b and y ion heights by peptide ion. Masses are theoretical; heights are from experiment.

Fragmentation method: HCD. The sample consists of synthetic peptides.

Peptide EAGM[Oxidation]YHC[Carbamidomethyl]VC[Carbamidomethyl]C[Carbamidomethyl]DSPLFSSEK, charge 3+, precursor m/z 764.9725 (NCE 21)
147.1128 | 5% (y1)
201.0870 | 10% (b2)
258.1085 | 1% (b3)
276.1554 | 3% (y2)
363.1874 | 11% (y3)
404.2160 | 53% (y7(2+))
405.1439 | 2% (b4)
433.1520 | 2% (b7(2+))
447.7320 | 14% (y8(2+))
450.2195 | 29% (y4)
482.6862 | 11% (b8(2+))
505.2455 | 1% (y9(2+))
562.7015 | 16% (b9(2+))
568.2072 | 1% (b5)
585.2608 | 15% (y10(2+))
597.2878 | 25% (y5)
642.7169 | 7% (b10(2+))
665.2761 | 39% (y11(2+))
700.2303 | 17% (b11(2+))
705.2661 | 2% (b6)
710.3719 | 9% (y6)
714.8103 | 1% (y12(2+))
743.7463 | 21% (b12(2+))
792.2727 | 2% (b13(2+))
794.8256 | 3% (y13(2+))
807.4247 | 100% (y7)
848.8148 | 5% (b14(2+))
863.3551 | 5% (y14(2+))
865.2968 | 1% (b7)
894.4567 | 40% (y8)
922.3490 | 2% (b15(2+))
944.8868 | 11% (y15(2+))
964.3652 | 9% (b8)
965.8650 | 2% (b16(2+))
1009.4836 | 34% (y9)
1018.4045 | 3% (y16(2+))
1046.9152 | 23% (y17(2+))
1073.9023 | 1% (b18(2+))
1082.4337 | 2% (y18(2+))
1124.3958 | 5% (b9)
1169.5143 | 29% (y10)
1284.4264 | 1% (b10)
1329.5449 | 11% (y11)
1399.4534 | 1% (b11)
1486.4855 | 3% (b12)

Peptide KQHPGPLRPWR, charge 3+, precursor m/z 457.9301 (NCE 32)
175.1190 | 16% (y1)
257.1608 | 6% (b2)
394.2197 | 6% (b3)
412.7481 | 2% (y6(2+))
441.2589 | 8% (y7(2+))
457.7696 | 35% (b8(2+))
489.7852 | 100% (y8(2+))
491.2725 | 2% (b4)
506.2960 | 1% (b9(2+))
558.3147 | 46% (y9(2+))
599.3356 | 2% (b10(2+))
622.3440 | 22% (y10(2+))
824.4890 | 1% (y6)
881.5104 | 2% (y7)
978.5632 | 5% (y8)

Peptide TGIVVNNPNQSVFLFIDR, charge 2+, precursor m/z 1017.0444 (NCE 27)
159.0764 | 1% (b2)
175.1190 | 11% (y1)
272.1605 | 45% (b3)
290.1459 | 16% (y2)
371.2289 | 34% (b4)
403.2299 | 22% (y3)
470.2973 | 17% (b5)
550.2984 | 31% (y4)
584.3402 | 10% (b6)
663.3824 | 18% (y5)
668.3564 | 11% (y11(2+))
698.3832 | 11% (b7)
725.3779 | 4% (y12(2+))
795.4359 | 1% (b8)
810.4509 | 26% (y6)
831.9335 | 4% (y14(2+))
881.4678 | 2% (y15(2+))
909.5193 | 10% (y7)
996.5513 | 20% (y8)
1037.5375 | 3% (b10)
1124.6099 | 7% (y9)
1223.6378 | 2% (b12)
1238.6528 | 7% (y10)
1335.7056 | 100% (y11)
1449.7485 | 26% (y12)
1563.7914 | 37% (y13)
1662.8599 | 12% (y14)

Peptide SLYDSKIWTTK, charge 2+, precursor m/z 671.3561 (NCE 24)
147.1128 | 8% (y1)
201.1234 | 26% (b2)
248.1605 | 9% (y2)
349.2082 | 9% (y3)
364.1867 | 6% (b3)
432.2529 | 4% (y7(2+))
479.2137 | 6% (b4)
489.7664 | 7% (y8(2+))
535.2875 | 16% (y4)
566.2457 | 3% (b5)
571.2980 | 100% (y9(2+))
627.8401 | 10% (y10(2+))
648.3715 | 11% (y5)
694.3406 | 4% (b6)
776.4665 | 6% (y6)
807.4247 | 11% (b7)
863.4985 | 23% (y7)
978.5255 | 33% (y8)
993.5040 | 7% (b8)
1094.5516 | 6% (b9)
1141.5887 | 54% (y9)
1195.5994 | 4% (b10)